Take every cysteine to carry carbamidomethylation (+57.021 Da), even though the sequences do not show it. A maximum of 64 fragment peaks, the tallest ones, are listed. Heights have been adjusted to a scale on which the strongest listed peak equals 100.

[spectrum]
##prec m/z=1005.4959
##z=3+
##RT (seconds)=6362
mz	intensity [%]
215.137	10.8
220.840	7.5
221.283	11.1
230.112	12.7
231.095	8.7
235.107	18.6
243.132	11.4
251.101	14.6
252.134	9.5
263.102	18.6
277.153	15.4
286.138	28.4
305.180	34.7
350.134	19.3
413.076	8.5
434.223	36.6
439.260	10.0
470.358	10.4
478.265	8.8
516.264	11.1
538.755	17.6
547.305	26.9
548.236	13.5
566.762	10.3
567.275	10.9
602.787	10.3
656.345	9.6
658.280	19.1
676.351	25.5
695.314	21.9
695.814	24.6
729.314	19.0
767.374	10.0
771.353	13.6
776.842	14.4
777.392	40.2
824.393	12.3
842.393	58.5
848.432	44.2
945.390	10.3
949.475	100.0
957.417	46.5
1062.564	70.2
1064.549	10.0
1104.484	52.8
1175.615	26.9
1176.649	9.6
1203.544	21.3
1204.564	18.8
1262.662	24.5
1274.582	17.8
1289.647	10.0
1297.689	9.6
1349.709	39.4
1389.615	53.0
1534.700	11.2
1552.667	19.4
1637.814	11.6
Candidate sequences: {"ADGREEALN(deam)FVADYLSSLITATEIESAK": "very strong, 99%"}
Calculated mass: 3013.4768 Da
Precursor mass error: -3.6 ppm
Share of listed intensity explained: 75%
Bonds covered: 19 of 27
From protein: Uncharacterized protein (NITMOv2_0252, A0A0K2G6U1)
Position in protein: 92-119
Order not shown by the fragments: A1-E6, S17-L18, S26-K28
Ion assignments: 305.180 = y3 | 434.223 = y4 | 547.305 = y5 | 676.351 = y6 | 777.392 = y7 | 848.432 = y8 | 949.475 = y9 | 1062.564 = y10 | 1262.662 = y12 | 1349.709 = y13 | 658.280 = b6 | 729.314 = b7 | 842.393 = b8 | 957.417 = b9 | 1104.484 = b10 | 1203.544 = b11 | 1274.582 = b12 | 1389.615 = b13 | 695.314 = b13²⁺ | 1552.667 = b14 | 776.842 = b14²⁺ | 824.393 = b8-H2O | 215.137 = internal IT | 231.095 = internal TE | 235.107 = internal N(deam)F-CO | 243.132 = internal EI | 263.102 = internal N(deam)F | 277.153 = internal YL | 286.138 = internal VAD | 350.134 = internal ADY | 695.814 = b13²⁺ isotope

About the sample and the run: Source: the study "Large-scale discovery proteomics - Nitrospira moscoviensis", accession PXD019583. Derived from Nitrospira moscoviensis. Recorded for this sample: run type: fraction series; strain: M-1; genome: NZ_CP011801.1; material: cells; medium: NOB mineral salts medium with nitrite; setting: membrane bioreactor, steady state; extract: soluble protein fraction, high pH reversed-phase fractionated; fraction: high pH fraction 6. Proteolytic enzyme: trypsin. Instrument used: Q Exactive.